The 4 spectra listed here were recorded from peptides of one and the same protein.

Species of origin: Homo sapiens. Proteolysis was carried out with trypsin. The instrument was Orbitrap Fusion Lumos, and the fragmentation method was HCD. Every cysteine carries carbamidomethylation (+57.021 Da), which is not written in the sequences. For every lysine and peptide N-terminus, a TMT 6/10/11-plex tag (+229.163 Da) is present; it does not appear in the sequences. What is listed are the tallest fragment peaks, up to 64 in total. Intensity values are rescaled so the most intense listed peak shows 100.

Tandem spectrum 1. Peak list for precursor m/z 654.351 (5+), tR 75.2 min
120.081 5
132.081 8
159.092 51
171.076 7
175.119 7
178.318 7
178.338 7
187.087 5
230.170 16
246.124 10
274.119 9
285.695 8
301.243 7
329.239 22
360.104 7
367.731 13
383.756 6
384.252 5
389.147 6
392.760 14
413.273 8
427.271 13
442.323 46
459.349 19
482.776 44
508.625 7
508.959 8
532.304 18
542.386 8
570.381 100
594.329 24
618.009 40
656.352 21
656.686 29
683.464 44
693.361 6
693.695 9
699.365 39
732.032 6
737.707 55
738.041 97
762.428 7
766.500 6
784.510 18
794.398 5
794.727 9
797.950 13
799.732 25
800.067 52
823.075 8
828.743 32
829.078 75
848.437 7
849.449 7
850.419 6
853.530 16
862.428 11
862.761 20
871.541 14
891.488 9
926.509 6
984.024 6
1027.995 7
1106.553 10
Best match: VLQLTSWDEDAWASKDTEAMKR
Posterior probability: 0.99
Also possible: nothing close
Peak assignments: imm(W) = 159.092, y1 = 175.119, whole tag = 230.170, SW-CO internal = 246.124, SW internal = 274.119, a1 = 301.243, b1 = 329.239, DED internal = 360.104, y4++ = 367.731, SWD internal = 389.147, b2 = 442.323, y6++ = 482.776, y9+++ = 508.625, y9+++ 13C = 508.959, y10+++ = 532.304, a3 = 542.386, b3 = 570.381, y11+++ = 594.329, y12+++ = 618.009, y13+++ = 656.352, y13+++ 13C = 656.686, b4 = 683.464, y14+++ = 699.365, y15+++ = 737.707, y15+++ 13C = 738.041, y9++ = 762.428, b5-H2O = 766.500, b5 = 784.510, y10++ = 797.950, y16+++ = 799.732, y16+++ 13C = 800.067, y17+++ = 828.743, y17+++ 13C = 829.078, b6-H2O = 853.530, y18+++ = 862.428, y18+++ 13C = 862.761, b6 = 871.541, y12++ = 926.509, y13++ = 984.024

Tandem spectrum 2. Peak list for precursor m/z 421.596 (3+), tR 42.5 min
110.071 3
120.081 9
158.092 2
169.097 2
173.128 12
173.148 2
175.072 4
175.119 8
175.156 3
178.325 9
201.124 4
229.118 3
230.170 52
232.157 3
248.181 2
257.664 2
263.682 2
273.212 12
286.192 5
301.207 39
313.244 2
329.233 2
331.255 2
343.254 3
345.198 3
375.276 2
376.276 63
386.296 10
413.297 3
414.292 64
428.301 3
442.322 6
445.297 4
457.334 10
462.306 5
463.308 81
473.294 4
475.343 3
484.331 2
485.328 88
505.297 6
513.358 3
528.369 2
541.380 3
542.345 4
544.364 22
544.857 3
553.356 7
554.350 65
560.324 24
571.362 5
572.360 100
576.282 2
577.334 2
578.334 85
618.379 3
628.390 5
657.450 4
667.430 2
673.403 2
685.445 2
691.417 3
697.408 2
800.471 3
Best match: ALASIDSK
Posterior probability: 0.99
Also possible: nothing close
Peak assignments: SI-CO internal = 173.128, SI internal = 201.124, ID internal = 229.118, whole tag = 230.170, y2++ = 232.157, a1 = 273.212, b1 = 301.207, y1 = 376.276, a2 = 386.296, b2 = 414.292, y2-H2O = 445.297, a3 = 457.334, y2 = 463.308, b3 = 485.328, a4 = 544.364, b4-H2O = 554.350, y3-H2O = 560.324, b4 = 572.360, y3 = 578.334, a5 = 657.450, b5-H2O = 667.430, y4-H2O = 673.403, b5 = 685.445, y4 = 691.417, b6 = 800.471

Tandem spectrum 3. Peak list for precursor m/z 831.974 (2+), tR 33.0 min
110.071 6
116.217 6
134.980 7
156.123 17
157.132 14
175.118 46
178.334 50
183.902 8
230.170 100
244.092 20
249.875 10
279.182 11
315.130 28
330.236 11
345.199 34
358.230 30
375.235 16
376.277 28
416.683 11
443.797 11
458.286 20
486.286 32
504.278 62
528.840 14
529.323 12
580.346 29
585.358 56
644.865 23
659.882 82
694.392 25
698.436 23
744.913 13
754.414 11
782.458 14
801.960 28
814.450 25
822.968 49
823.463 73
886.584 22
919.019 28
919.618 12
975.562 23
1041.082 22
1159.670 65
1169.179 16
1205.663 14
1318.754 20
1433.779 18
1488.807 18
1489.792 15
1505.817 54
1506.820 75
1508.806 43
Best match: DIAKASDEVTR
Posterior probability: 0.99
Also possible: nothing close
Peak assignments: y1 = 175.118, whole tag = 230.170, b1 = 345.199, y3 = 375.235, b2 = 458.286, y4 = 504.278, b3 = 529.323, b7++ = 580.346, b8++ = 644.865, y10++ = 659.882, b9++ = 694.392, b10++ = 744.913, precursor-H2O++ = 822.968, precursor-NH3++ = 823.463, b4 = 886.584, b7 = 1159.670, y9 = 1205.663, y10 = 1318.754, b10 = 1488.807

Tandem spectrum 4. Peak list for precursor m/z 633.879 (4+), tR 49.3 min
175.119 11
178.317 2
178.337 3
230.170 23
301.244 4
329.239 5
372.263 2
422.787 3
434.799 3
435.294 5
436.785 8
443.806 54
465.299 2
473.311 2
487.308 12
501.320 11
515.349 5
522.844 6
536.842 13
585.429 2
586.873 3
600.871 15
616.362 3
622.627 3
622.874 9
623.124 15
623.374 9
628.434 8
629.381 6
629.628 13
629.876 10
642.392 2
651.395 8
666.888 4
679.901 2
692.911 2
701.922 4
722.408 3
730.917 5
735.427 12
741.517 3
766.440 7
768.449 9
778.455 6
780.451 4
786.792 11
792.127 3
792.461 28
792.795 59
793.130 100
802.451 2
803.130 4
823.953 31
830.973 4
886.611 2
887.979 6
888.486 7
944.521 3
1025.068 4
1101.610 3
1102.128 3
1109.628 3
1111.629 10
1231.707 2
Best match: VGKETVQTTEDQILKR
Posterior probability: 0.99
Also possible: nothing close
Peak assignments: y1 = 175.119, whole tag = 230.170, a1 = 301.244, b1 = 329.239, b3++ = 372.263, y5-NH3++ = 435.294, b4++ = 436.785, y5++ = 443.806, b5++ = 487.308, y6++ = 501.320, y2-NH3 = 515.349, b6++ = 536.842, b7++ = 600.871, y8++ = 616.362, y3-NH3 = 628.434, precursor-H2O++++ = 629.381, precursor-NH3++++ = 629.628, precursor-NH3++++ 13C = 629.876, b8-H2O++ = 642.392, b8++ = 651.395, y9++ = 666.888, b9-H2O++ = 692.911, b9++ = 701.922, y10-NH3++ = 722.408, y10++ = 730.917, y15+++ = 735.427, y4-NH3 = 741.517, b10++ = 766.440, y11++ = 780.451, b15+++ = 786.792, b11++ = 823.953, y12++ = 830.973, y5 = 886.611, b12++ = 887.979, b12++ 13C = 888.486, b13++ = 944.521

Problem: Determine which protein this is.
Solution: Vinculin (VCL, P18206).

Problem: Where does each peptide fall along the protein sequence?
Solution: VGKETVQTTEDQILKR (57-72), VLQLTSWDEDAWASKDTEAMKR (247-268), ALASIDSK (269-276), DIAKASDEVTR (1021-1031).

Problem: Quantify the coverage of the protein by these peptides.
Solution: covered=57; length=1134 residues; coverage=5%